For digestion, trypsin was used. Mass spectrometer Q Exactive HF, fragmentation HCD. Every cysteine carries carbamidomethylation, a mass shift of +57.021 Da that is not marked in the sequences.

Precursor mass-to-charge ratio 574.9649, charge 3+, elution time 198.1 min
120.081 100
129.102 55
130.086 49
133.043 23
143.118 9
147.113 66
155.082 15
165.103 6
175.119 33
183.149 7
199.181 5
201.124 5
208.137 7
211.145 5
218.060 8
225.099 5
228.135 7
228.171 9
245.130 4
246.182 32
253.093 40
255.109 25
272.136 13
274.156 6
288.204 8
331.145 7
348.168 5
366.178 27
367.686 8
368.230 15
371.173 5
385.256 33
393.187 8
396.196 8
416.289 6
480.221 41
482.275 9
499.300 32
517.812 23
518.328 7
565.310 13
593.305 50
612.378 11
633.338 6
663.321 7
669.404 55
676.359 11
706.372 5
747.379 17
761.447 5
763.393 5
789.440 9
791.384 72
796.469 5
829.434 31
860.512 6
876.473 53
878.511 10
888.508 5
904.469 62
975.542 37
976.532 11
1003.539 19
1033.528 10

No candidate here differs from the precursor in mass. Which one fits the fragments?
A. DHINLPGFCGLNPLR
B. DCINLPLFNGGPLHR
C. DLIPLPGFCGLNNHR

A, sequence DHINLPGFCGLNPLR. Counting the matched b and y ions gives 13 for A, 1 for B and 1 for C.

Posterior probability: 99%
What each peak is:
ion	m/z
Imm-F	120.081
Imm-C(cam)	133.043
int(PG)	155.082
y1	175.119
int(LP-CO)	183.149
int(LP)	211.145
int(CG)	218.060
a2	225.099
int(IN)	228.135
b2	253.093
y2	288.204
int(CGL)	331.145
b3-H2O	348.168
b3	366.178
y3-NH3	368.230
y3	385.256
b4	480.221
y4-NH3	482.275
y4	499.300
a5	565.310
b5	593.305
y5	612.378
y6	669.404
b7	747.379
y7	829.434
y9	1033.528